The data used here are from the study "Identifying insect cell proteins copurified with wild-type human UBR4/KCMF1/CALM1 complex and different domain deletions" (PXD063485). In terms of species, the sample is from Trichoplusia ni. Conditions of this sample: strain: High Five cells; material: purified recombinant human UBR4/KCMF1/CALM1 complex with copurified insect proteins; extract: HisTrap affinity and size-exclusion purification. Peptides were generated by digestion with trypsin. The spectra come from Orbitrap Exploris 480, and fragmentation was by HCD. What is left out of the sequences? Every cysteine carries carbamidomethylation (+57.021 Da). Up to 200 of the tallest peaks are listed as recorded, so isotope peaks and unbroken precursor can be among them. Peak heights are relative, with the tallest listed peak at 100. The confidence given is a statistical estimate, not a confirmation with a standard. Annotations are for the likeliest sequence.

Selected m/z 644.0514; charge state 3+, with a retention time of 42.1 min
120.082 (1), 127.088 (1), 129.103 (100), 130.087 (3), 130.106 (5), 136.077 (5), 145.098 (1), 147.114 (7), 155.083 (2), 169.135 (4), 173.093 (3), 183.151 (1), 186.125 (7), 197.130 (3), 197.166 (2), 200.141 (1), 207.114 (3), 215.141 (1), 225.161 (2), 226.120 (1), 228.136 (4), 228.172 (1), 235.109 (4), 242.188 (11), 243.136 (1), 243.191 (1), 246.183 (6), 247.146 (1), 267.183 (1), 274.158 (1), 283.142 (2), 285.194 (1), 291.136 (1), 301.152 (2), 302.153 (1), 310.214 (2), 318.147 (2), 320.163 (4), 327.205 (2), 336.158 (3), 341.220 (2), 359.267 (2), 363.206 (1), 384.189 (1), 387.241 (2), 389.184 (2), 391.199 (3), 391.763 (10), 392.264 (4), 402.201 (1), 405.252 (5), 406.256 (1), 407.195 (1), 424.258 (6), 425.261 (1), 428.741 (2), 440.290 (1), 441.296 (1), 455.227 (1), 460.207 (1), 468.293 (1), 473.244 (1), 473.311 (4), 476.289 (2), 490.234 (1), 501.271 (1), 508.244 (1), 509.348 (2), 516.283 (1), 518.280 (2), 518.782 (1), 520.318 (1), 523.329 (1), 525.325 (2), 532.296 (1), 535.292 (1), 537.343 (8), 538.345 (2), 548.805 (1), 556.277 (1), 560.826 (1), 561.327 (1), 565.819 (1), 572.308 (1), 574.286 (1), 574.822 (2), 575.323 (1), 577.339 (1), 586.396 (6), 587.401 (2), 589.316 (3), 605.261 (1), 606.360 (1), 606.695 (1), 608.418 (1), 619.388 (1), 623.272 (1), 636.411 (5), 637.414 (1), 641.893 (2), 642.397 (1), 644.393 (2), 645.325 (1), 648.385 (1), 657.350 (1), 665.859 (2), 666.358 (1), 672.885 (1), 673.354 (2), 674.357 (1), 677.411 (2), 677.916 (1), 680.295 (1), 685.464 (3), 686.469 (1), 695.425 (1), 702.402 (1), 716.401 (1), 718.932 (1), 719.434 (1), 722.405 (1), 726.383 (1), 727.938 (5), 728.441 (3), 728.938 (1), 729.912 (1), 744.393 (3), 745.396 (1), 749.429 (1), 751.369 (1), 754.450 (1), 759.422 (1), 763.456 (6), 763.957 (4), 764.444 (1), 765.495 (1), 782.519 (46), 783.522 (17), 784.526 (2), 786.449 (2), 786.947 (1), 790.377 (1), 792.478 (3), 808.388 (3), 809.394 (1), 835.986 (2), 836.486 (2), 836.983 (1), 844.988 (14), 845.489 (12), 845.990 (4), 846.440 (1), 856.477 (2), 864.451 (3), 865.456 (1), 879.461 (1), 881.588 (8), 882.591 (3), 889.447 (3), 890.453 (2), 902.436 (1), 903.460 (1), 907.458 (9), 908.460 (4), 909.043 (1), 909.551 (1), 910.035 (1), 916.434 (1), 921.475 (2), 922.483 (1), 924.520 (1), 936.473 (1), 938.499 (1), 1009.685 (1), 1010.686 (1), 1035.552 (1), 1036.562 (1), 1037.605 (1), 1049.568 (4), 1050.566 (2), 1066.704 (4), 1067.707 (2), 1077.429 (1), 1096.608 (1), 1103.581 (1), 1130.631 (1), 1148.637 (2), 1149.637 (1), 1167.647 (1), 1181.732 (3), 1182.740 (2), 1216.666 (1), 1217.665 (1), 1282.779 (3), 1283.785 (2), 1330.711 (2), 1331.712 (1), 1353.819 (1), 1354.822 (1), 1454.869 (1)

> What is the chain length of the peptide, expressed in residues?
Peptide length = 18 residues.

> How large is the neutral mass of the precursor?
1929.132 Da, i.e. (m/z − 1.00728) × 3.

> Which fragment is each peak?
y1 +K	147.114
y2 +V	246.183
y3 +I	359.267
y4 +N	473.311
y5 +I	586.396
y6 +V	685.464
y7 +P	782.519
y7++	391.763
y8 +V	881.588
y9 +K	1009.685
y10 +G	1066.704
y11 +D	1181.732
y12 +T	1282.779
y12++	641.893
y13 +A	1353.819
y13++	677.411
y14 +T	1454.869
y14++	727.938
y15++ +A	763.456
y16++ +Y	844.988
y17++ +K	909.043
y17+++	606.360
b2 +LK	242.188
b3 +Y	405.252
b4 +A	476.289
b5 +T	577.339
b7 +AT	749.429
b8 +D	864.451
b9 +G	921.475
b10 +K	1049.568
b11 +V	1148.637
b11++	574.822
b13++ +PV	672.885
b15++ +IN	786.449
y1-H2O	129.103
y1-NH3	130.087
y2-H2O	228.172
y7-NH3	765.495
y14-H2O++	718.932
y15-H2O++	754.450
y16-H2O++	835.986
b2-NH3	225.161
b3-H2O	387.241
b8-H2O	846.440
b9-H2O	903.460
b10-H2O++	516.283
b11-H2O	1130.631
b11-H2O++	565.819
AT-CO internal	145.098
AT-H2O internal	155.083
VP-CO internal	169.135
AT internal	173.093
GK internal	186.125
VP internal	197.130
IN-CO internal	200.141
YA-CO internal	207.114
IN internal	228.136
YA internal	235.109
GKV internal	285.194
DGK internal	301.152
PVI internal	310.214
YAT-H2O internal	318.147
VIN internal	327.205
YAT internal	336.158
INI internal	341.220
KYA internal	363.206
TDGK internal	402.201
YATA internal	407.195
PVIN internal	424.258
VINI internal	440.290
PVINI internal	537.343
PVINIV internal	636.411
Imm-Y	136.077
y1-H2O iso1	130.106
b2 iso1	243.191
DGK internal iso1	302.153
y7++ iso1	392.264
b3 iso1	406.256
PVIN internal iso1	425.261
PVINI internal iso1	538.345
b11++ iso1	575.323
y5 iso1	587.401
y17+++ iso1	606.695
PVINIV internal iso1	637.414
y12++ iso1	642.397
y13++ iso1	677.916
y6 iso1	686.469
y14-H2O++ iso1	719.434
y14++ iso1	728.441
y14++ iso2	728.938
y15++ iso1	763.957
y7 iso1	783.522
y7 iso2	784.526
b15++ iso1	786.947
y16-H2O++ iso1	836.486
y16-H2O++ iso2	836.983
y16++ iso1	845.489
y16++ iso2	845.990
b8 iso1	865.456
y8 iso1	882.591
y17++ iso1	909.551
b9 iso1	922.483
y9 iso1	1010.686
b10 iso1	1050.566
y10 iso1	1067.707
b11 iso1	1149.637
y11 iso1	1182.740
y12 iso1	1283.785
y13 iso1	1354.822

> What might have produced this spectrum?
#1 LKYATATDGKVPVINIVK | 0.99